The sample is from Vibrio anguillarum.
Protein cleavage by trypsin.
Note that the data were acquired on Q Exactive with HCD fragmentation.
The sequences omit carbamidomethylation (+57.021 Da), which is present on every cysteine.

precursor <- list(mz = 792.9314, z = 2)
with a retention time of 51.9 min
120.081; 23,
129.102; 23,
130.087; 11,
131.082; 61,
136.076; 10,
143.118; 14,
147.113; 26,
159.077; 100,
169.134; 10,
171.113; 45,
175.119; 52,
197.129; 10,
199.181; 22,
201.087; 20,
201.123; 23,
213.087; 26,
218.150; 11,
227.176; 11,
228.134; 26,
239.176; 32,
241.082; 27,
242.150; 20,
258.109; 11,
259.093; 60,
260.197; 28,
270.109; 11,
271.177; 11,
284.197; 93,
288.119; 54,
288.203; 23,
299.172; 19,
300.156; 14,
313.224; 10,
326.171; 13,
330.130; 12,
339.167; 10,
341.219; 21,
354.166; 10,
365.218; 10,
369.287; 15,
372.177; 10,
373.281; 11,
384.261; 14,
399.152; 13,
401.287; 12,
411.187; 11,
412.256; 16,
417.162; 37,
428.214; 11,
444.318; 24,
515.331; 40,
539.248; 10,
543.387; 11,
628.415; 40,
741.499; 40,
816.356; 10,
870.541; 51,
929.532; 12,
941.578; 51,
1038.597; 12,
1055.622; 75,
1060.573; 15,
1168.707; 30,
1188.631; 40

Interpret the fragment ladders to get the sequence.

The precursor at m/z 792.9314, charge 2+, has a neutral mass of 1583.848 Da.

y-ion series, C-terminus onward, starting at 19.018 (water plus a proton):
y1 175.119: +156.101 = R
y2 288.203: +113.084 = L/I
y3 401.287: +113.084 = L/I
y4 515.331: +114.044 = N
y5 628.415: +113.084 = L/I
y6 741.499: +113.084 = L/I
y7 870.541: +129.042 = E
y8 941.578: +71.037 = A
y9 1055.622: +114.044 = N
y10 1168.707: +113.085 = L/I
Beyond the last y ion, up to the whole peptide (MH+): 416.15 = a gap that this step does not resolve

The b series is read from the N-terminus and starts from a proton (1.007):
b2 159.077: +158.070 = tentatively A + S, or G + T, order unknown
b3 288.119: +129.042 = E
b4 417.162: +129.043 = E

So far the sequence reads {158.070}EELNAELLNLLR, with masses in place of the unread parts. Leu and Ile weigh the same, so both are written L.

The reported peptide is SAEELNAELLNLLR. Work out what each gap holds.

158.070: SA, 158.069 by calculation
Peptide mass: 1583.852 Da (calculated).

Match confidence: good, 90%
Ions assigned: a(2) = 131.082 | b(2) = 159.077 | y(1) = 175.119 | internal-LL-CO = 199.181 | internal-AE = 201.087 | internal-LL = 227.176 | internal-LN = 228.134 | internal-EE-H2O = 241.082 | internal-EE = 259.093 | b(3)-H2O = 270.109 | y(2)-NH3 = 271.177 | b(3) = 288.119 | y(2) = 288.203 | internal-LNA = 299.172 | internal-AEE = 330.130 | internal-LLN = 341.219 | internal-EEL-H2O = 354.166 | internal-EEL = 372.177 | y(3)-NH3 = 384.261 | b(4)-H2O = 399.152 | y(3) = 401.287 | b(4) = 417.162 | internal-ELNA = 428.214 | y(4) = 515.331 | y(5) = 628.415 | y(6) = 741.499 | y(7) = 870.541 | y(8) = 941.578 | y(9)-NH3 = 1038.597 | y(9) = 1055.622 | y(10) = 1168.707